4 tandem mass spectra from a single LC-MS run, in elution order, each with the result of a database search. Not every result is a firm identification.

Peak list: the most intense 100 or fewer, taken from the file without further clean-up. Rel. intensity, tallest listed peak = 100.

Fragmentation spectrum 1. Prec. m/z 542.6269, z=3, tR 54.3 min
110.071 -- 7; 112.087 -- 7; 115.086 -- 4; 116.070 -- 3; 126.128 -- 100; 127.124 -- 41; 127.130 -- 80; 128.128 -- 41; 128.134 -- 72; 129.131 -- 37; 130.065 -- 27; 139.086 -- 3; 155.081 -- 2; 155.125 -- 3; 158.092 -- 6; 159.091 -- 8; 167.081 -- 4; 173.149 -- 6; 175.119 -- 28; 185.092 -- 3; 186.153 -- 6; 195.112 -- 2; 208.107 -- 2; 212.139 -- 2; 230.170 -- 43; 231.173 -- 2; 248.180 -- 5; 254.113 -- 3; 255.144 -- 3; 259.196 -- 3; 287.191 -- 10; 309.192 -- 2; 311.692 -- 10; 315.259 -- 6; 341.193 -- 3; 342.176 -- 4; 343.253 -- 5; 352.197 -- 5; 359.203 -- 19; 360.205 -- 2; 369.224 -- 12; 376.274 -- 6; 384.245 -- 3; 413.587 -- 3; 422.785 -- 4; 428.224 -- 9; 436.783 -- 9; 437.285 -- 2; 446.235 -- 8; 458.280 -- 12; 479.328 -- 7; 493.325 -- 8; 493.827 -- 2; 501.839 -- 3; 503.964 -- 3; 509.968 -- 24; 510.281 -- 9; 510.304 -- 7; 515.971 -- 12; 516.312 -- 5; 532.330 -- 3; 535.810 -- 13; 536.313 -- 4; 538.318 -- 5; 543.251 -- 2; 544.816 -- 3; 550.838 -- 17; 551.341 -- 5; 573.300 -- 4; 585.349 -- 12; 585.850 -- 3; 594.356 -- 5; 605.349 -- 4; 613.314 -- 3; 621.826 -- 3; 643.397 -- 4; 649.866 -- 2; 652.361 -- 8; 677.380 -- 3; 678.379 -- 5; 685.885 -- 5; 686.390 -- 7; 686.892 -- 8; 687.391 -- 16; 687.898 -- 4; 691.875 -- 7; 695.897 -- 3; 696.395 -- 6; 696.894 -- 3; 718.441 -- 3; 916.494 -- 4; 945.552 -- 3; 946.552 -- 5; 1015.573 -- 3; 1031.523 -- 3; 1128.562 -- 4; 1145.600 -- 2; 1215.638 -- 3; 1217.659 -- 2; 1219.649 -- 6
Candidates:
  [+229.1629]-IDGK[+229.1629]LDS[+79.9663]PSR (99%)
Monoisotopic mass: 1624.8591 Da
Bonds covered: 7 of 9
From protein: Phospholipid transfer protein C2CD2L (C2CD2L, O14523)
Position in protein: 458-467
Taxon: Homo sapiens
Peak assignments:
ion	m/z
y1 +R	175.119
y3 +PS	359.203
b1 +[+229.1629]-I	343.253
b2 +D	458.280
b4++ +GK[+229.1629]	436.783
b5++ +L	493.325
b6++ +D	550.838
y1-NH3	158.092
y3-H2O	341.193
y3-NH3	342.176
y4-H3PO4	428.224
y8-H3PO4++	535.810
b7-H3PO4++	585.349
a1	315.259
p-H3PO4+++	509.968
int DGK[+229.1629]L	643.397
imm. R-NH3	112.087
cleaved tag	230.170
reporter ion	126.128
reporter ion	127.124
reporter ion	127.130
reporter ion	128.128
reporter ion	128.134
reporter ion	129.131
cleaved tag isotope	231.173
y3 isotope	360.205
b4++ isotope	437.285
b5++ isotope	493.827
p-H3PO4+++ isotope	510.304
y8-H3PO4++ isotope	536.313
b6++ isotope	551.341
b7-H3PO4++ isotope	585.850

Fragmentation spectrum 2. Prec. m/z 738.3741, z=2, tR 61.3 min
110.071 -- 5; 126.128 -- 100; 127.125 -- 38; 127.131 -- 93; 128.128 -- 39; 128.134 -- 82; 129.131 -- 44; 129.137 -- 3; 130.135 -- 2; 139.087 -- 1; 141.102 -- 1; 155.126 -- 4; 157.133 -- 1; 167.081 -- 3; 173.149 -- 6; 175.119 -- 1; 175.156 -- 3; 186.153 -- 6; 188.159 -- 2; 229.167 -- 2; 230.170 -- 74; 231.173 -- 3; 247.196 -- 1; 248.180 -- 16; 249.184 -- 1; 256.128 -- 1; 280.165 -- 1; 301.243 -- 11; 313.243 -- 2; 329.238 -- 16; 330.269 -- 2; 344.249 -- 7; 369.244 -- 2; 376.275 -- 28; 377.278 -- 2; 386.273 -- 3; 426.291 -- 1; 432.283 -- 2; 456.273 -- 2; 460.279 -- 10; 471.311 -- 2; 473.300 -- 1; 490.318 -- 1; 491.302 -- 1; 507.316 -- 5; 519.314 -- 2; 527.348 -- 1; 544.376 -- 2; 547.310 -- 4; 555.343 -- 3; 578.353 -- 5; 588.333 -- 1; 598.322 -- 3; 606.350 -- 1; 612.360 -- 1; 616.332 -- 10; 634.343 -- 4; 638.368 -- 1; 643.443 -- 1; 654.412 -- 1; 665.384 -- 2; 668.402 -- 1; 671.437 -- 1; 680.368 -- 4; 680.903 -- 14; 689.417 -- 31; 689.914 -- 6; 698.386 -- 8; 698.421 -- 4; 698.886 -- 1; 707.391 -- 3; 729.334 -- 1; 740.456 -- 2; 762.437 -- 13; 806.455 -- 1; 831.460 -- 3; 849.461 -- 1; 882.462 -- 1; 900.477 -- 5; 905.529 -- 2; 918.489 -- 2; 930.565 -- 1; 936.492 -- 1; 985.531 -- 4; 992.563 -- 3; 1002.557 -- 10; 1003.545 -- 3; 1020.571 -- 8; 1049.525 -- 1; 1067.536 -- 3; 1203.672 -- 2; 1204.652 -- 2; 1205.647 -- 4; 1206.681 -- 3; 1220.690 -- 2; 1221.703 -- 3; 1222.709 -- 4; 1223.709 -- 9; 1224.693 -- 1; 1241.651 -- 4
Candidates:
  [+229.1629]-VMSS[+79.9663]PSAMK[+229.1629] (98%)
Monoisotopic mass: 1474.7331 Da
Bonds covered: 8 of 8
From protein: BRCA1-associated RING domain protein 1 (BARD1, Q99728)
Position in protein: 407-415
Taxon: Homo sapiens
Peak assignments:
ion	m/z
y1 +K[+229.1629]	376.275
y2 +M	507.316
y3 +A	578.353
y4 +S	665.384
y5 +P	762.437
b1 +[+229.1629]-V	329.238
b2 +M	460.279
b3 +S	547.310
y6-H3PO4	831.460
y7-H3PO4	918.489
y8-H3PO4	1049.525
b4-H3PO4	616.332
a1	301.243
a2	432.283
a3	519.314
int PSA	256.128
cleaved tag	230.170
reporter ion	126.128
reporter ion	127.125
reporter ion	127.131
reporter ion	128.128
reporter ion	128.134
reporter ion	129.131
reporter ion	129.137
reporter ion	130.135
cleaved tag isotope	231.173
y1 isotope	377.278

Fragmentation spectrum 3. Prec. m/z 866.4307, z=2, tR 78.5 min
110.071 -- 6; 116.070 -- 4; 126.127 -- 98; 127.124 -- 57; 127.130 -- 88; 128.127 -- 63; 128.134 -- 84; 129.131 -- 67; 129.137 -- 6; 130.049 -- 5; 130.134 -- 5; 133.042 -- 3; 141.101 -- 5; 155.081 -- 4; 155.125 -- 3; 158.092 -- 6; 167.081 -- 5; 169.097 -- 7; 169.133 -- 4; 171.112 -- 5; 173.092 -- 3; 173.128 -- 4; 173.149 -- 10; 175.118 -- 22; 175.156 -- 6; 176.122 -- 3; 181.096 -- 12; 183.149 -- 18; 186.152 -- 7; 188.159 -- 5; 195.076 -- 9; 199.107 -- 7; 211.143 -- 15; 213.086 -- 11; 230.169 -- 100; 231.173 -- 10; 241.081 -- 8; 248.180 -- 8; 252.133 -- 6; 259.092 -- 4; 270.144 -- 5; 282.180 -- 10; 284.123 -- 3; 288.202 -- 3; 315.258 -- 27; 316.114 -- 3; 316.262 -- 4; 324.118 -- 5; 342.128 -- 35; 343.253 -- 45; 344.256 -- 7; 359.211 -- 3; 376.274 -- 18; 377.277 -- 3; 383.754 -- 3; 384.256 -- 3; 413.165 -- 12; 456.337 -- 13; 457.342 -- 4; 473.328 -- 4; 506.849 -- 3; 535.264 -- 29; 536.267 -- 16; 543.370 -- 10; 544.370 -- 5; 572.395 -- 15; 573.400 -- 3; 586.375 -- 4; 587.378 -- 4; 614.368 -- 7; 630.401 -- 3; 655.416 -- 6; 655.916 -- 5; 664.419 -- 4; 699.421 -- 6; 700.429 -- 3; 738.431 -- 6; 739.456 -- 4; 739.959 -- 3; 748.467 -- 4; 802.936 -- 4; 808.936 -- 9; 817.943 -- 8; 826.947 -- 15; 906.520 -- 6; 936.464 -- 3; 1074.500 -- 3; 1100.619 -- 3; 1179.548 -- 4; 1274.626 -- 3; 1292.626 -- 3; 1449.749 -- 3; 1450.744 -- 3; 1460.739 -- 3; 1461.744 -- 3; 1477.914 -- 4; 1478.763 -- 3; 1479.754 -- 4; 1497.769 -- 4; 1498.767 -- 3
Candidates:
  [+229.1629]-LLSSS[+79.9663]LTADC[+57.0215]SLR (75%)
  [+229.1629]-LLSSSLT[+79.9663]ADC[+57.0215]SLR (15%)
  [+229.1629]-LLSS[+79.9663]SLTADC[+57.0215]SLR (5%)
The fragments leave the site open.
From protein: N-alpha-acetyltransferase 30 (NAA30, Q147X3)
Position in protein: 186-198
Taxon: Homo sapiens
Peak assignments (top candidate):
ion	m/z
y1 +R	175.118
y2 +L	288.202
y4 +C[+57.0215]S	535.264
b1 +[+229.1629]-L	343.253
b2 +L	456.337
b3 +S	543.370
b4 +S	630.401
y1-NH3	158.092
b5-H3PO4	699.421
a1	315.258
imm. C(cam)	133.042
cleaved tag	230.169
reporter ion	126.127
reporter ion	127.124
reporter ion	127.130
reporter ion	128.127
reporter ion	128.134
reporter ion	129.131
reporter ion	129.137
reporter ion	130.134
y1 isotope	176.122
cleaved tag isotope	231.173
a1 isotope	316.262
b1 isotope	344.256
b2 isotope	457.342
y4 isotope	536.267
b3 isotope	544.370
b5-H3PO4 isotope	700.429

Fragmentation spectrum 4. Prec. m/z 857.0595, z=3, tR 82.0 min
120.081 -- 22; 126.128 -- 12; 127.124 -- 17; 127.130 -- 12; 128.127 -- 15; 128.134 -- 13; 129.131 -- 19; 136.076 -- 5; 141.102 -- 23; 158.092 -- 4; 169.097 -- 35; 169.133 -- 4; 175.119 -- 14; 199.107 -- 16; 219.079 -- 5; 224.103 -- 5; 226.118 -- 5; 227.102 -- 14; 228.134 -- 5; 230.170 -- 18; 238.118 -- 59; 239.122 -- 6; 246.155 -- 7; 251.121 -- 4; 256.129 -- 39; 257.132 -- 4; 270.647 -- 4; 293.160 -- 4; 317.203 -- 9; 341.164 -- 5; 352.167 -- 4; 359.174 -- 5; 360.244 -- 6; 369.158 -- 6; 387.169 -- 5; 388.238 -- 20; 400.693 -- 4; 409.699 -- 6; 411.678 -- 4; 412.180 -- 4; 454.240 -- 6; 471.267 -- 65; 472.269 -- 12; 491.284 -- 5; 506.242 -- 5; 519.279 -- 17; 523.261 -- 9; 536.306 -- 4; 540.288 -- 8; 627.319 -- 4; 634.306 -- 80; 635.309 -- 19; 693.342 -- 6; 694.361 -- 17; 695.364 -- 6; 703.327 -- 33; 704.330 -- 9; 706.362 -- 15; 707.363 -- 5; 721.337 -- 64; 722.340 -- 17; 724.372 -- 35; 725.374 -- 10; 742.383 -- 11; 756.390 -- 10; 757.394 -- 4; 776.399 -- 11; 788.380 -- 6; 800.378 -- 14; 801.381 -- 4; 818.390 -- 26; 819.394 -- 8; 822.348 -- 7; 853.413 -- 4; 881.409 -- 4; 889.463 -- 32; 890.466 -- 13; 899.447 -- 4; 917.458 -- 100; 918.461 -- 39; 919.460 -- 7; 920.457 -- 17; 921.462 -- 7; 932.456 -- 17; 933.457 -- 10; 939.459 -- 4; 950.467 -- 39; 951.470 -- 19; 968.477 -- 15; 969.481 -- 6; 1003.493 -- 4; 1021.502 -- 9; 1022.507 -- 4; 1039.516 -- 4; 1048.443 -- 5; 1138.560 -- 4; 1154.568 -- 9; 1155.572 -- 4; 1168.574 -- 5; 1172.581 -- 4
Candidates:
  [+229.1629]-SAMDSPVPASMFAPEPSS[+79.9663]PGAAR (98%)
Monoisotopic mass: 2568.1593 Da
Bonds covered: 13 of 22
From protein: GTP-binding protein 1 (GTPBP1, O00178)
Position in protein: 8-30
Taxon: Homo sapiens
Peak assignments:
ion	m/z
y1 +R	175.119
y2 +A	246.155
y5 +PGA	471.267
y8 +PSS[+79.9663]	822.348
y8++	411.678
y10 +PE	1048.443
b1 +[+229.1629]-S	317.203
b2 +A	388.238
b3 +M	519.279
b4 +D	634.306
b5 +S	721.337
b6 +P	818.390
b7 +V	917.458
b10 +PAS	1172.581
y1-NH3	158.092
y5-NH3	454.240
y6-H3PO4	540.288
y6-H3PO4++	270.647
y7-H3PO4	627.319
y8-H3PO4	724.372
y9-H3PO4	853.413
y10-H3PO4	950.467
y11-H3PO4	1021.502
y12-H3PO4	1168.574
b5-H2O	703.327
b6-H2O	800.378
b7-H2O	899.447
b10-H2O	1154.568
a2	360.244
a3	491.284
a5	693.342
a7	889.463
int PA-CO	141.102
int PA	169.097
int PE-CO	199.107
int SM	219.079
int PGA	226.118
int PE	227.102
int PAS-H2O	238.118
int PAS	256.129
int PASM	387.169
imm. F	120.081
cleaved tag	230.170
reporter ion	126.128
reporter ion	127.124
reporter ion	127.130
reporter ion	128.127
reporter ion	128.134
reporter ion	129.131
int PAS-H2O isotope	239.122
int PAS isotope	257.132
y8++ isotope	412.180
y5 isotope	472.269
b4 isotope	635.309
b5-H2O isotope	704.330
b5 isotope	722.340
y8-H3PO4 isotope	725.374
b6-H2O isotope	801.381
b6 isotope	819.394
a7 isotope	890.466
b7 isotope	918.461
b7 2nd isotope	919.460
y10-H3PO4 isotope	951.470
y11-H3PO4 isotope	1022.507
b10-H2O isotope	1155.572

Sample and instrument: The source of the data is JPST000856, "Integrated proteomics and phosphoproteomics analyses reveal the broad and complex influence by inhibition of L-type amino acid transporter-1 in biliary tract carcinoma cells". The sample was prepared from Homo sapiens. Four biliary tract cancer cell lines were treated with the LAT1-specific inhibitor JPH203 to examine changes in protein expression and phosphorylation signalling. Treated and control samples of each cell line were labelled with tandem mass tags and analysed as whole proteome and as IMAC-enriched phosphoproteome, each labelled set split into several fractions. Sample details: strain: HuCCT1; material: biliary tract cancer cells; extract: IMAC phosphopeptide enrichment. Digestion enzyme: trypsin. MS/MS acquired on Q Exactive.